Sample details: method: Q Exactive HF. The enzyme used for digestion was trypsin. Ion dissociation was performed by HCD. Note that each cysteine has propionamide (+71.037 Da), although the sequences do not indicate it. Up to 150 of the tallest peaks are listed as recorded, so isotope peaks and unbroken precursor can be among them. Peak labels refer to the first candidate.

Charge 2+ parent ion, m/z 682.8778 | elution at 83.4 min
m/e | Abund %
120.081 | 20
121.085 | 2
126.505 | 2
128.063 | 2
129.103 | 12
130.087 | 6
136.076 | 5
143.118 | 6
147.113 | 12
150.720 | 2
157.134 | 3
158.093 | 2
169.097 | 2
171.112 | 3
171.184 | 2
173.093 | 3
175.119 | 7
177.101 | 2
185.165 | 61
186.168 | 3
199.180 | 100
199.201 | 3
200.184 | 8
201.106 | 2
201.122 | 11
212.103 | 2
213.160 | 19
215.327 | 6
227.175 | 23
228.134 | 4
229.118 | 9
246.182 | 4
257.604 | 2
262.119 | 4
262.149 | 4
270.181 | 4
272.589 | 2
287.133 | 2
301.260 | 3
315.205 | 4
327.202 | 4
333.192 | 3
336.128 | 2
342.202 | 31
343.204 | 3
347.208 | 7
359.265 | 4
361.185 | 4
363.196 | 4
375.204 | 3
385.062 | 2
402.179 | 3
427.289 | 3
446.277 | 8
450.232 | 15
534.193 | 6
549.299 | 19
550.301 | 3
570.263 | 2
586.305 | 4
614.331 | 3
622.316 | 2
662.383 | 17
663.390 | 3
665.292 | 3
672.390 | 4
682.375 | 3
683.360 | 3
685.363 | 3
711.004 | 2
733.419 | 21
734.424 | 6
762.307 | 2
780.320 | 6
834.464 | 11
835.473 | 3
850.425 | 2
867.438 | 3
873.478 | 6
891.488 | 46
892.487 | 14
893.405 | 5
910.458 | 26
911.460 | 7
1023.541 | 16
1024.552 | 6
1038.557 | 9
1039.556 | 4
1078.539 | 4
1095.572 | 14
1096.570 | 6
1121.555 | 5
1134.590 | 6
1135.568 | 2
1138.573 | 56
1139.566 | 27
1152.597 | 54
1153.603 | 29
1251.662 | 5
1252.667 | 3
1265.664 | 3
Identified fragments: 175.119 is y1 | 262.149 is y2 | 363.196 is y3 | 450.232 is y4 | 549.299 is y5 | 662.383 is y6 | 733.419 is y7 | 834.464 is y8 | 891.488 is y9 | 1038.557 is y10 | 1095.572 is y11 | 1152.597 is y12 | 213.160 is b2 | 270.181 is b3 | 327.202 is b4 | 158.093 is y1-NH3 | 873.478 is y9-H2O | 1078.539 is y11-NH3 | 1134.590 is y12-H2O | 1135.568 is y12-NH3 | 614.331 is b7-H2O | 685.363 is b8-H2O | 185.165 is a2 | 143.118 is internal LG-CO | 171.112 is internal LG | 173.093 is internal TA | 228.134 is internal LGG | 262.119 is internal GGF | 375.204 is internal LGGF | 120.081 is imm. F | 121.085 is imm. F isotope | 186.168 is a2 isotope | 550.301 is y5 isotope | 663.390 is y6 isotope | 734.424 is y7 isotope | 835.473 is y8 isotope | 892.487 is y9 isotope | 1039.556 is y10 isotope | 1096.570 is y11 isotope | 1153.603 is y12 isotope
First choice: VLGGFGTAIVSTSR (very high)
Formula: C60H101N17O19
Share of listed intensity explained: 47%
Bond coverage: 12 of 13
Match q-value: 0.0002
Source protein: Small ribosomal subunit protein uS8c (rps8, R9ZU21)
Residues whose order the peaks leave open: V1-L2